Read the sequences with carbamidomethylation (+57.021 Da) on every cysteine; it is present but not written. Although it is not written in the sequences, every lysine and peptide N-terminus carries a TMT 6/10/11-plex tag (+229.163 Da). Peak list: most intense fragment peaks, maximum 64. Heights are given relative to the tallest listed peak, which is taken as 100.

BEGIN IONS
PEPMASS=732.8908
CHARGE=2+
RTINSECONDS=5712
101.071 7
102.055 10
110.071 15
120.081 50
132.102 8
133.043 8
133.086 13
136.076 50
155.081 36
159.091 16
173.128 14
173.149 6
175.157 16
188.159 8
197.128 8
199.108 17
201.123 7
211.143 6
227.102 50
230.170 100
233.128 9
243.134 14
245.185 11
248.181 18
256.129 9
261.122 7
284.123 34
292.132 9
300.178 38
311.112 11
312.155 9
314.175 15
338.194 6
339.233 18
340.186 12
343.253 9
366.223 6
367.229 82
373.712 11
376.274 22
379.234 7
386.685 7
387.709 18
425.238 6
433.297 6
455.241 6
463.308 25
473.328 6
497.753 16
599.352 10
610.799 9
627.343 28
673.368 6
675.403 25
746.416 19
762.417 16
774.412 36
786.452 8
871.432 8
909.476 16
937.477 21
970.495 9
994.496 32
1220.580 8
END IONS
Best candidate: HPYFYGPELL
Estimated confidence: very strong
Alternatives: nothing close
Chemical formula: C70[13C]4H102N13[15N]O17
Precursor mass error: +1.3 ppm
Share of listed intensity explained: 51%
Bond coverage: 7 of 9
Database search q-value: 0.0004
Protein: Albumin (ALB, P35747)
Residues: 169-178
Observed mass: 1463.767 Da
Residues the ladder does not order: P2-Y3, P7-E8
Peaks accounted for: tag ion 230.170 | b1 367.229 | Y immonium 136.076 | F immonium 120.081 | b4 774.412 | int. GPE 284.123 | b6 994.496 | b3 627.343 | b5 937.477 | a4 746.416 | a1 339.233 | b6(2+) 497.753 | a5 909.476 | H immonium 110.071 | int. PEL 340.186 | y2 245.185 | E immonium 102.055 | a3 599.352 | b8(2+) 610.799 | b8 1220.580 | y1 132.102

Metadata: In terms of species, the sample is from Equus caballus. Saliva collected by Salivette; acetone precipitation, DTT reduction, iodoacetamide alkylation, trypsin digestion, TMT 6-plex labelling with pooled internal standard; nano-LC (UltiMate 3000 RSLCnano) with Q Exactive Plus MS/MS. Experimental condition: material: saliva; mixed conditions: acute abdominal disease and healthy horses with pooled internal standard. Proteins were subjected to digestion with trypsin. The instrument in this experiment was Q Exactive Plus.